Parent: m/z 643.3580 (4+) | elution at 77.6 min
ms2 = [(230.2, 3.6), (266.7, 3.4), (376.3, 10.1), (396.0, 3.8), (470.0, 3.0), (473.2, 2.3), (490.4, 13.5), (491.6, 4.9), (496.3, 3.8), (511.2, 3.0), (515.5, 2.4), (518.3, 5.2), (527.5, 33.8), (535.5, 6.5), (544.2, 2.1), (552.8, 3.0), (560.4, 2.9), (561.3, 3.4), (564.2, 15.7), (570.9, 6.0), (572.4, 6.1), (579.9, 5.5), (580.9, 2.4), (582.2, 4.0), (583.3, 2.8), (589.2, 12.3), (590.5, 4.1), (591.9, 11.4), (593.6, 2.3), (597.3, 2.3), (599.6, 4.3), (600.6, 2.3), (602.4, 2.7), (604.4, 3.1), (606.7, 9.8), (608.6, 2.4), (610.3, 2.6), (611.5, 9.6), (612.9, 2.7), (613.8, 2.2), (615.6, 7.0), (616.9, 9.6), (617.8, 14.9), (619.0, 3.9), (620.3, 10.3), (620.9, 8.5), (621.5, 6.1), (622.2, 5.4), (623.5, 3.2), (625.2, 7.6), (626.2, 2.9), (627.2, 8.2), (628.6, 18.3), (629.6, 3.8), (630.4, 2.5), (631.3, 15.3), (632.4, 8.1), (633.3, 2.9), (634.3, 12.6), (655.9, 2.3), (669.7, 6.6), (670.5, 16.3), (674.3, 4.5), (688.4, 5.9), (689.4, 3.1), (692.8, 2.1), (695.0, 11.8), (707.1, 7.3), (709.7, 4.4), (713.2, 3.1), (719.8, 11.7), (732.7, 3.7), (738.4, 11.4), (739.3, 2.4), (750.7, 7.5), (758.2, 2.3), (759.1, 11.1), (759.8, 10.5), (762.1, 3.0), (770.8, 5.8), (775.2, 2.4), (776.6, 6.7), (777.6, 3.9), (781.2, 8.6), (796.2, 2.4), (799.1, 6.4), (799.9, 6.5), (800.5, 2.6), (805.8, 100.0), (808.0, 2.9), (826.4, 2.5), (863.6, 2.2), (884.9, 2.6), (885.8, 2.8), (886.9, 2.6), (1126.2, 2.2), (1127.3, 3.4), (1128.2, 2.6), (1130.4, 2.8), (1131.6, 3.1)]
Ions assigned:
376.3: y1 +K(tmt)
695.0: y10++
759.8: y11++ +E
527.5: b5++
591.9: b6++ +E
Best hit: (tmt)-GFK(tmt)FDETEQALANERK(tmt)
Posterior probability: 98%
Theoretical neutral mass: 2569.4109 Da; Backbone bonds with an ion: 3 of 15; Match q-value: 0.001; Taxon: Homo sapiens; Neutral mass: 2569.403 Da; Order not fixed by the main ion series: G1-D5, T7-R15

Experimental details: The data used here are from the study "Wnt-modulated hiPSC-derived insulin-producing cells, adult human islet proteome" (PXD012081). The sample analysed here came from Homo sapiens. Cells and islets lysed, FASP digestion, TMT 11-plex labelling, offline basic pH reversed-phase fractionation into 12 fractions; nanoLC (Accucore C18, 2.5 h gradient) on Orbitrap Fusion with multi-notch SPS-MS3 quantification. Experimental condition: run type: fraction series; material: hiPSC-derived pancreatic endocrine cells and adult pancreatic islets (mixed in TMT pool); extract: basic pH reversed-phase peptide fraction. Proteins were proteolysed with trypsin. Acquired on Orbitrap Fusion with CID. The fragment scans are low resolution (about ±0.5 m/z).